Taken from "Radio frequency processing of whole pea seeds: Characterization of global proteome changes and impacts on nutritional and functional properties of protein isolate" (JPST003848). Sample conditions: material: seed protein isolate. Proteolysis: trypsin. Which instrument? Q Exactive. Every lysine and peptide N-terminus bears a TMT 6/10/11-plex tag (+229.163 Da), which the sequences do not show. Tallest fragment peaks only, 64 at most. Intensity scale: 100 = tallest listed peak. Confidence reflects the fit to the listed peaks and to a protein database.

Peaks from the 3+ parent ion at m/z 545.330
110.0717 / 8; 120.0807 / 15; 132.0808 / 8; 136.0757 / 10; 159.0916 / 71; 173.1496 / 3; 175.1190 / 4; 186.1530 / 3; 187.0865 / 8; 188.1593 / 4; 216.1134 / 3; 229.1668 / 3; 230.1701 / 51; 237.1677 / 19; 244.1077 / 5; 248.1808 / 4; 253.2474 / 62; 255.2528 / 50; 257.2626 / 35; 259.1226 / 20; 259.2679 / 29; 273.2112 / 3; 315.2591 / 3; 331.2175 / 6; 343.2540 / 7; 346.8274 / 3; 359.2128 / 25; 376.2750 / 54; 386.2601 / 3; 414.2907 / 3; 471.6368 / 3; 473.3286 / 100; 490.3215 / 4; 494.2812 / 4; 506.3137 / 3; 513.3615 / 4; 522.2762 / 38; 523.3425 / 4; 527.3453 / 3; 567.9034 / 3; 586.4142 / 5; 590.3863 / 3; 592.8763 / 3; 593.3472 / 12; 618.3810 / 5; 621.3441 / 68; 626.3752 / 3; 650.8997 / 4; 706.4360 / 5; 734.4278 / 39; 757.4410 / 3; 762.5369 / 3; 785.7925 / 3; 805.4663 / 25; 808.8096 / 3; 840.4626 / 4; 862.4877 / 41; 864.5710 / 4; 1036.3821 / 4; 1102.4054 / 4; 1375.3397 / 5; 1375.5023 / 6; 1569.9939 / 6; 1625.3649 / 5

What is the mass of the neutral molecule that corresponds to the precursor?
Neutral mass: 1632.968 Da; formula: (m/z − 1.00728) × 3.

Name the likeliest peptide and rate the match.
EYVIAGWLPK
Estimated probability: 99%

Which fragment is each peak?
136.0757: Y immonium; 159.0916: W immonium; 216.1134: GW-CO internal; 230.1701: cleaved tag; 237.1677: y2(2+); 244.1077: GW internal; 331.2175: a1; 359.2128: b1; 376.2750: y1; 473.3286: y2; 494.2812: a2; 522.2762: b2; 586.4142: y3; 593.3472: a3; 621.3441: b3; 706.4360: a4; 734.4278: b4; 805.4663: b5; 862.4877: b6

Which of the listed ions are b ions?
b1, b2, b3, b4, b5 and b6.

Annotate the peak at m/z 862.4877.
The ion b6 accounts for m/z 862.4877: the first 6 residues (EYVIAG), charge 1+.

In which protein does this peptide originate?
Glutathione S-transferase dhar2 (KIW84_033388, A0A9D5AZW0, Pisum sativum), residues 205 to 214.

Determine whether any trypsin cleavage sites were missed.
None.